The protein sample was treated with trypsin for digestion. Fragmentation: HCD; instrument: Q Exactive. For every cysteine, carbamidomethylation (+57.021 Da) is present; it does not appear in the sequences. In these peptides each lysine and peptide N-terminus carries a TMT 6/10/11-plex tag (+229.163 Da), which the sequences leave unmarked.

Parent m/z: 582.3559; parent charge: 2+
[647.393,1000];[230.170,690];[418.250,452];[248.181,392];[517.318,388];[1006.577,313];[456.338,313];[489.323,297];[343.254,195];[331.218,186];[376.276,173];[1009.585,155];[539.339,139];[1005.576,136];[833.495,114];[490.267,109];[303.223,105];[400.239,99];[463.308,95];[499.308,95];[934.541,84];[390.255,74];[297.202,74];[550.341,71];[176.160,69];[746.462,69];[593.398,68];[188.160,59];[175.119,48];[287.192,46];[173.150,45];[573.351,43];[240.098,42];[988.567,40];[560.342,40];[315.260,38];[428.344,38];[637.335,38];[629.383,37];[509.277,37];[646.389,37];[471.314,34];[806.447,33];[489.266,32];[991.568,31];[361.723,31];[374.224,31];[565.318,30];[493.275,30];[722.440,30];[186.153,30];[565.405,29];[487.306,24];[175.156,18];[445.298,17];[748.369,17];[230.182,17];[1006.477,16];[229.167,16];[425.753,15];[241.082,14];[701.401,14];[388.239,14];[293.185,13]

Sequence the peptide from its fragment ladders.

The precursor has m/z 582.3559 and charge 2+, which gives a neutral mass of 1162.697 Da.

y series read C-terminus first; origin at water plus a proton (19.018):
y1 376.276: +357.258 = K(+229.16)
y2 463.308: +87.032 = S
y3 550.341: +87.033 = S
y4 647.393: +97.052 = P
y5 746.462: +99.069 = V
y6 833.495: +87.033 = S
Delta (MH+ - last y): 330.21 = T with the terminal +229.16

b ions, from the N-terminus, starting at a proton (1.007):
b1 331.218: +330.211 = T with the terminal +229.16
b2 418.250: +87.032 = S
b3 517.318: +99.068 = V
b5 701.401: +184.083 = a gap that could be P + S
MH+ minus water minus the last b ion: 444.29 = a gap that could be K(+229.16) + S

Matched to TSVPSSK, 1162.696 Da calc.

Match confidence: high, 99%
Fragment assignments:
* 230.170 = intact tag
* 303.223 = a1+
* 331.218 = b1+
* 376.276 = y1+
* 390.255 = a2+
* 400.239 = b2-H2O+
* 418.250 = b2+
* 445.298 = y2-H2O+
* 463.308 = y2+
* 489.323 = a3+
* 499.308 = b3-H2O+
* 517.318 = b3+
* 550.341 = y3+
* 573.351 = parent-H2O++
* 629.383 = y4-H2O+
* 647.393 = y4+
* 701.401 = b5+
* 746.462 = y5+
* 833.495 = y6+